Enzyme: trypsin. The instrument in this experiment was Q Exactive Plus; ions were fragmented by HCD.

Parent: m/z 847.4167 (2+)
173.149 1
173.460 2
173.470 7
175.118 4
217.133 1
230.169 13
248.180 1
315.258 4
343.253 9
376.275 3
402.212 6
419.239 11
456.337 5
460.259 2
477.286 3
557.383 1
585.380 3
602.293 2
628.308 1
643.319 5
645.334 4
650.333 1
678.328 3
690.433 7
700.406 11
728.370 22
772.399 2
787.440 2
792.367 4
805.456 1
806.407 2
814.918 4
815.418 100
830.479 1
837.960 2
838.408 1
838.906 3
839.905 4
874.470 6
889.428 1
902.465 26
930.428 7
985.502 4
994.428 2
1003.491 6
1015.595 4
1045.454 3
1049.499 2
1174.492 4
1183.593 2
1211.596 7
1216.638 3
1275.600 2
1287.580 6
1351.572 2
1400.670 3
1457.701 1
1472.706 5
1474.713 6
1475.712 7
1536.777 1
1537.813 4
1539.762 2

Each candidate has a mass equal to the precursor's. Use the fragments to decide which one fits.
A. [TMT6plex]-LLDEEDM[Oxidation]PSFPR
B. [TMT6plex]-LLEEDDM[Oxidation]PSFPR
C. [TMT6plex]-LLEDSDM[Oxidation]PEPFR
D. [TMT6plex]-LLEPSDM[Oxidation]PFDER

Choose C, [TMT6plex]-LLEDSDM[Oxidation]PEPFR.

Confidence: firm, 99%
Peaks accounted for:
175.118 y1
419.239 y3
645.334 y5
792.367 y6
994.428 y8
1351.572 y11
343.253 b1
456.337 b2
585.380 b3
700.406 b4
787.440 b5
902.465 b6
1049.499 b7
1275.600 b9
402.212 y3-17
628.308 y5-17
728.370 y6-64
930.428 y8-64
1045.454 y9-64
1174.492 y10-64
1287.580 y11-64
985.502 b7-64
1211.596 b9-64
315.258 a1
557.383 a3
874.470 a6
815.418 p-64^2+
838.408 p-18^2+
838.906 p-17^2+
230.169 whole tag